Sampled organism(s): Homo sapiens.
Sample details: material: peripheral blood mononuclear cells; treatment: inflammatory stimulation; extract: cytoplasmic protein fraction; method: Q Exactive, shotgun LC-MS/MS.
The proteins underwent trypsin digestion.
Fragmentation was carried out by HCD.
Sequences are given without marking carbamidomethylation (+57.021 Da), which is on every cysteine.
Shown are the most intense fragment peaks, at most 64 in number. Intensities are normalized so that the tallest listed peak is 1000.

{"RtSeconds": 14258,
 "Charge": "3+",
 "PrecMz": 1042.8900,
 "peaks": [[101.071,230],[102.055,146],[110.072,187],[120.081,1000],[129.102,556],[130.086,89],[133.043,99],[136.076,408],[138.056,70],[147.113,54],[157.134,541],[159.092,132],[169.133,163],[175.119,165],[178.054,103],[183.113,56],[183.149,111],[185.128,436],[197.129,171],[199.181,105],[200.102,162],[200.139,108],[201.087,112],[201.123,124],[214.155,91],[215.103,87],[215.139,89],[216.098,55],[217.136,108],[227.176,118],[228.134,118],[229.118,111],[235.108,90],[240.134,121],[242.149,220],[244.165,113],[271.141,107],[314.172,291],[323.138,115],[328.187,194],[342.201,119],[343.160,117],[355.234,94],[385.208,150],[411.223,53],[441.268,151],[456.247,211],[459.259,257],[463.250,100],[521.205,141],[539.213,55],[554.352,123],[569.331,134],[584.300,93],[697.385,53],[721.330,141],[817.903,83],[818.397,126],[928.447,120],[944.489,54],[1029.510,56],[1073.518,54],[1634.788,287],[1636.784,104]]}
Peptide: ALEAAQIIIDVLQ(+0.98)LPMSKEELVEESQTK (weak); alternatively ALEAAQIIIDVLQLPMSKEELVEESQTK picked at isotope +1 (weak)
A deamidated peptide is hard to tell from a heavier isotope of the unmodified one.
Peak labels for the first candidate: {"129.102": "y1-H2O", "157.134": "a2", "185.128": "b2", "314.172": "b3", "1634.788": "y14", "101.071": "imm. Q", "456.247": "b5", "328.187": "int. IDV", "441.268": "int. IIDV", "385.208": "b4", "102.055": "imm. E", "721.330": "y6", "342.201": "int. IID", "271.141": "int. AAQ", "463.250": "y4", "355.234": "int. QII", "584.300": "b6", "130.086": "y1-NH3", "817.903": "y14^2", "147.113": "y1", "697.385": "b7"}